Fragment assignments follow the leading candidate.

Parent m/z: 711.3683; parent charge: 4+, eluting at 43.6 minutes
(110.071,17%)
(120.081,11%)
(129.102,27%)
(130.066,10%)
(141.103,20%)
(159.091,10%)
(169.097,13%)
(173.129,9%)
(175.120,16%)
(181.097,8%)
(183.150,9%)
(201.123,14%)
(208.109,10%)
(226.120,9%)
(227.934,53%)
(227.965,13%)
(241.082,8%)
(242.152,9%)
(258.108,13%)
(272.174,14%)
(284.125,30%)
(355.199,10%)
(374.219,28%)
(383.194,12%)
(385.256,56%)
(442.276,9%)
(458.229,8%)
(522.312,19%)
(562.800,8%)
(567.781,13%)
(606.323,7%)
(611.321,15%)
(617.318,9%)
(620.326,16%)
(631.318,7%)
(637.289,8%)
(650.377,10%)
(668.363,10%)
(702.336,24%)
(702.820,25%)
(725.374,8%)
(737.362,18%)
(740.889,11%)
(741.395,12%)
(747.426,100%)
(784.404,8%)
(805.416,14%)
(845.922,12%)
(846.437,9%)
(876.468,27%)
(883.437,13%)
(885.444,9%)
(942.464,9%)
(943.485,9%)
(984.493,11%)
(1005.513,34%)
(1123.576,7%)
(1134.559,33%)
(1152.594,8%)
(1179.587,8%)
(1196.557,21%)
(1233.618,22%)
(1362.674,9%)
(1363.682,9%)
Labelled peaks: imm H 110.071, a2 141.103, imm W 159.091, b2 169.097, int(LS-CO) 173.129, y1 175.120, int(LS) 201.123, int(PQ) 226.120, int(LQ) 242.152, int(QE) 258.108, b3 284.125, a4 355.199, y6^2 374.219, b4 383.194, y3 385.256, int(SLQE) 458.229, y4 522.312, y9^2 567.781, b12-H2O^2 611.321, y10^2 617.318, b12^2 620.326, y5 650.377, b13-NH3^2 668.363, y12-NH3^2 737.362, b14^2 740.889, b14^2+i 741.395, y6 747.426, b7 784.404, b15^2 805.416, y14^2 845.922, b16-NH3^2 846.437, y7 876.468, b8 885.444, b9 942.464, y8 1005.513, y9 1134.559, b11 1152.594, y10 1233.618, y11 1362.674, y11+i 1363.682
Best candidate: PADVSKWTGPLSLQEVEEQ[Deamidated]PQHPLR 99%
Explained intensity: 68%
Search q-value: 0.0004
Precursor neutral mass: 2841.444 Da
Residues whose order the peaks leave open: P1-A2, S5-W7, P10-L11, L13-Q14, P23-L24

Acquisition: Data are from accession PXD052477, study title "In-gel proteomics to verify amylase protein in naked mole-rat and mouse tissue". The study's record names Mus musculus and Heterocephalus glaber. Experimental condition: extract: in-gel tryptic digest. Enzyme used for proteolysis: trypsin. Instrument = Orbitrap Exploris 480; fragmentation = HCD.